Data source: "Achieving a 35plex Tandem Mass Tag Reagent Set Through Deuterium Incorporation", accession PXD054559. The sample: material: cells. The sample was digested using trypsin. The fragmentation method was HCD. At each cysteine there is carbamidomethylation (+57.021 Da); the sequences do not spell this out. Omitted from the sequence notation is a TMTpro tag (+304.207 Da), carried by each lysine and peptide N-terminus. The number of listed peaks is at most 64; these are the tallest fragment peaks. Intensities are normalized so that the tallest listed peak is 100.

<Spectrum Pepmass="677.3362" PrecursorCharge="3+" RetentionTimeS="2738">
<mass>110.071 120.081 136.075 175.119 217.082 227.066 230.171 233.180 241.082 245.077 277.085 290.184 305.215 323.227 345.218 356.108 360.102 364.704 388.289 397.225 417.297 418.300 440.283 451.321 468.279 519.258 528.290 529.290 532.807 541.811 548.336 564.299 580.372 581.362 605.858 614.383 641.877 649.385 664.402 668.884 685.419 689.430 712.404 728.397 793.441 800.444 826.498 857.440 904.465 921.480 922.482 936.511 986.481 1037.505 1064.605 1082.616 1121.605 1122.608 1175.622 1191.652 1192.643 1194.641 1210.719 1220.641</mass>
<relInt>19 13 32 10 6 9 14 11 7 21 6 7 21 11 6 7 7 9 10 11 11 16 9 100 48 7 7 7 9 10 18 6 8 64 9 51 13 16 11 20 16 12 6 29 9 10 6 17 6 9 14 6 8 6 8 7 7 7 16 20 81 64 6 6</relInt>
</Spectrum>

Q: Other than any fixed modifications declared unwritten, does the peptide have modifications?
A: Yes, the peptide has oxidation on M3.

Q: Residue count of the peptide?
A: 11 residues long.

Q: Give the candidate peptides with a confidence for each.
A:
* YLM(ox)EEDEDAYK | very strong, 99%

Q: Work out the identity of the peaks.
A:
ion	m/z
y1	451.321
y2	614.383
y3	685.419
y4	800.444
b1	468.279
b2	581.362
b3	728.397
b4	857.440
b5	986.481
b3-CH4SO	664.402
b4-CH4SO	793.441
b5-CH4SO	922.482
b6-CH4SO	1037.505
a1	440.283
internal DED	360.102
Imm-Y	136.075
intact tag	305.215

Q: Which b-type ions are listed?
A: b1, b2, b3, b4 and b5.

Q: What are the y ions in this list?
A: y1, y2, y3 and y4.

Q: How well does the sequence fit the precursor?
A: Using the theoretical m/z of 677.3355, one obtains an error of +1.0 ppm.

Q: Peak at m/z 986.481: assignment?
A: m/z 986.481 is identified as b5, representing the first 5 residues (YLMEE), charge 1+.